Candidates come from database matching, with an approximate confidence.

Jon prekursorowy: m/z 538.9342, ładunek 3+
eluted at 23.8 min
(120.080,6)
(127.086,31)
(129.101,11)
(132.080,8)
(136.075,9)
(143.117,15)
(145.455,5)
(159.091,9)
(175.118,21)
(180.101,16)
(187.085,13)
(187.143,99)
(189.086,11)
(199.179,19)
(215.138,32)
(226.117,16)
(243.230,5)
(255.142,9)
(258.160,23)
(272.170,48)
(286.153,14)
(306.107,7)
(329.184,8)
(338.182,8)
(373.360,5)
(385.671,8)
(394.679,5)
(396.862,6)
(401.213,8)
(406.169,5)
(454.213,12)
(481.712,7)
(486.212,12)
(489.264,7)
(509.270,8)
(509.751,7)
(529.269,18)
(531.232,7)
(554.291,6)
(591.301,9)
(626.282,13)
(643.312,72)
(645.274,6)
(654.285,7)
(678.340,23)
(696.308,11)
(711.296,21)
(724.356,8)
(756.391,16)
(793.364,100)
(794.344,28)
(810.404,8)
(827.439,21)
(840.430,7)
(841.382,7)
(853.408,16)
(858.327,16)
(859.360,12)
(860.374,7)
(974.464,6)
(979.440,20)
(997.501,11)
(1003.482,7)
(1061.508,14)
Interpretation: TINPQSM(+15.99)ALNQEPR - confident
PTMs: oxidation on M7 | Chemical formula: C66H111N21O24S | Calculated mass: 1613.7832 Da | Precursor error: -1.5 ppm | Backbone bonds with an ion: 11 of 13 | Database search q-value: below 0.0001 | Source protein: 26S proteasome non-ATPase regulatory subunit 14 (rpn-11, O76577) | Position in protein: 164-177 | Protein's organism: Caenorhabditis elegans | Neutral mass: 1613.781 Da | Residues whose order the peaks leave open: T1-I2, P4-Q5
Peak identities: [(175.118, "y1"), (272.170, "y2"), (401.213, "y3"), (529.269, "y4"), (643.312, "y5"), (756.391, "y6"), (827.439, "y7"), (974.464, "y8"), (1061.508, "y9"), (215.138, "b2"), (329.184, "b3"), (554.291, "b5"), (255.142, "y2-NH3"), (626.282, "y5-NH3"), (810.404, "y7-NH3"), (997.501, "y9-CH4SO"), (724.356, "b7-CH4SO"), (841.382, "b8-H2O"), (187.143, "a2")]

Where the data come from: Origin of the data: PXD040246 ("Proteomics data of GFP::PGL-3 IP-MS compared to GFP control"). This sample is of Caenorhabditis elegans origin. Sample details: material: embryos; treatment: heat stress (26 °C); extract: GFP-Trap immunoprecipitation. Digestion was done with trypsin. Instrument and fragmentation method: Orbitrap Exploris 480, HCD.